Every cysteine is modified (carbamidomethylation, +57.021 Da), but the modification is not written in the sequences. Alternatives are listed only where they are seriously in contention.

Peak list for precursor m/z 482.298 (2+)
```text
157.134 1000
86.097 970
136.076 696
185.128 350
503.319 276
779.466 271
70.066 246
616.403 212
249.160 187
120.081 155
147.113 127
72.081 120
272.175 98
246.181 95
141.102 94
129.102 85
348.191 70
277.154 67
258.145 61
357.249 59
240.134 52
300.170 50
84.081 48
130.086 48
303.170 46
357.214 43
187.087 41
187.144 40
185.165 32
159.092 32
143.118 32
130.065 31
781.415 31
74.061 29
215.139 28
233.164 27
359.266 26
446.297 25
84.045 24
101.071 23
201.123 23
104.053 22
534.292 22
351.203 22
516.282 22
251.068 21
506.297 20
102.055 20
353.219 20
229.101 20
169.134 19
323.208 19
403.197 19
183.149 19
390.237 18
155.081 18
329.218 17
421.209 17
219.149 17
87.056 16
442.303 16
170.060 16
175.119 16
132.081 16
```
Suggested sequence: ALYLGSLVK, 99%
Elemental formula: C46H78N10O12
Monoisotopic mass: 962.5801 Da
Explained intensity: 77%
Bonds covered: 7 of 8
Taxon: Porites lobata
What each peak is:
```text
157.134 1000 a(2)
86.097 970 immonium L/I
136.076 696 immonium Y
185.128 350 b(2)
503.319 276 y(5)
779.466 271 y(7)
70.066 246 ?
616.403 212 y(6)
249.160 187 LY-CO internal
120.081 155 ?
147.113 127 y(1)
72.081 120 immonium V
272.175 98 ?
246.181 95 y(2)
141.102 94 ?
129.102 85 y(1)-H2O
348.191 70 b(3)
277.154 67 LY internal
258.145 61 LGS internal
357.249 59 ?
240.134 52 LGS-H2O internal
300.170 50 ?
84.081 48 immonium K-NH3
130.086 48 y(1)-NH3
303.170 46 ?
357.214 43 GSLV internal
187.087 41 ?
187.144 40 ?
185.165 32 ?
159.092 32 ?
143.118 32 ?
130.065 31 ?
781.415 31 ?
74.061 29 ?
215.139 28 y(4)-NH3++
233.164 27 ?
359.266 26 y(3)
446.297 25 y(4)
84.045 24 ?
101.071 23 ?
201.123 23 SL internal
104.053 22 ?
534.292 22 ?
351.203 22 ?
516.282 22 ?
251.068 21 ?
506.297 20 ?
102.055 20 ?
353.219 20 ?
229.101 20 ?
169.134 19 ?
323.208 19 ?
403.197 19 ?
183.149 19 ?
390.237 18 y(7)++
155.081 18 ?
329.218 17 ?
421.209 17 YLGS internal
219.149 17 ?
87.056 16 ?
442.303 16 ?
170.060 16 ?
175.119 16 ?
132.081 16 ?
```

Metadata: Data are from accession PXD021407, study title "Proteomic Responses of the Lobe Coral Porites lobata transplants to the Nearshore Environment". Sample: Porites lobata. Experimental condition: material: coral fragment; extract: host S9 post-mitochondrial protein fraction, tryptic digest. Digestion protease: trypsin. Measured on Q Exactive (HCD).